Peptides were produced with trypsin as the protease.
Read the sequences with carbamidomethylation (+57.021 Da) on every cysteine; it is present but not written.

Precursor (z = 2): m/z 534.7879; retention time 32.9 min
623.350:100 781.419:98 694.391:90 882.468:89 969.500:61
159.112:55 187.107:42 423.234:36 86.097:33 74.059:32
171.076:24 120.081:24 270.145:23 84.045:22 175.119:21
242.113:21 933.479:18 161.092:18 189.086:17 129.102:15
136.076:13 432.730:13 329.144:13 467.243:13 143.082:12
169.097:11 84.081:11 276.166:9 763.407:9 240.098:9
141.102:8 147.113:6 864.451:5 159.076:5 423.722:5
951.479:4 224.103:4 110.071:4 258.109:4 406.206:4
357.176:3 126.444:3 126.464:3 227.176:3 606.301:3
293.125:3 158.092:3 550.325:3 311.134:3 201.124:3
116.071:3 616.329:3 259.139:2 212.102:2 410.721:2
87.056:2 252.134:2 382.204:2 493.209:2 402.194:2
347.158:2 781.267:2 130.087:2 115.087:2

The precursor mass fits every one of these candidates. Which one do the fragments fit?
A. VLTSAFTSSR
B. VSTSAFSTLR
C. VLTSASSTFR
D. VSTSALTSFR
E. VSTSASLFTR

E

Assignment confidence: 99%
Annotated peaks:
mz,ion
74.059,immonium T
86.097,immonium L/I
120.081,immonium F
158.092,y1-17
159.076,int(SA)
159.112,a2
161.092,int(ST-28)
169.097,b2-18
171.076,int(ST-18)
175.119,y1
187.107,b2
189.086,int(ST)
201.124,int(SL)
259.139,y2-17
270.145,b3-18
276.166,y2
347.158,int(STSA)
357.176,b4-18
382.204,y7-18^2+
406.206,y3-17
423.234,y3
432.730,y8-18^2+
623.350,y5
694.391,y6
763.407,y7-18
781.419,y7
864.451,y8-18
882.468,y8
951.479,y9-18
969.500,y9